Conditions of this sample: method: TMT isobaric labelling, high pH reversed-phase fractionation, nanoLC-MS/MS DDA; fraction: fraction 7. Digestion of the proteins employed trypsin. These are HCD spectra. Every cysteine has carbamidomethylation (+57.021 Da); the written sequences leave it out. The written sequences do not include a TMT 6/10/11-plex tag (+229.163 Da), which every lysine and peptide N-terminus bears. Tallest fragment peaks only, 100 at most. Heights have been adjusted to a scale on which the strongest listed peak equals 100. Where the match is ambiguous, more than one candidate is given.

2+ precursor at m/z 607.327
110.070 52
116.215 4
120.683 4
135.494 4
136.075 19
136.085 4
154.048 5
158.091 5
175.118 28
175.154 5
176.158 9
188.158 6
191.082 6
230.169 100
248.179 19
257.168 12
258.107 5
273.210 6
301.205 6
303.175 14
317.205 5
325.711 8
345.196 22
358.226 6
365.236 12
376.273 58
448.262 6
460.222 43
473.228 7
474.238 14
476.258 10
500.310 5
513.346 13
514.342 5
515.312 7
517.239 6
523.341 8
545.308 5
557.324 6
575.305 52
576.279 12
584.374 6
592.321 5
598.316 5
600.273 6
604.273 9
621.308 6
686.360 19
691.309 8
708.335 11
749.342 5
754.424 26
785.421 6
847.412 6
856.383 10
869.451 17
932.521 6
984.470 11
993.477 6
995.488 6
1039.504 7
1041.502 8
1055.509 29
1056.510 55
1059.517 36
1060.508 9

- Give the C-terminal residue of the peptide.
  That is lysine (K).

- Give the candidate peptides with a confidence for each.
  1. DDGSSFK	98%

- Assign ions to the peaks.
  230.169 intact tag; 345.196 b1; 376.273 y1; 460.222 b2; 517.239 b3; 523.341 y2; 576.279 a4; 598.316 precursor-H2O 2+; 604.273 b4; 691.309 b5; 754.424 y5; 869.451 y6

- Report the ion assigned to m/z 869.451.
  For m/z 869.451, the assignment is y6: the last 6 residues (DGSSFK), charge 1+.

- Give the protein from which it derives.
  Replication factor C subunit 1 (RFC1, P35251, Homo sapiens), residues 639 to 645; the same sequence is also encoded elsewhere (other genes: 1).

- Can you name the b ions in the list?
  b1, b2, b3, b4 and b5.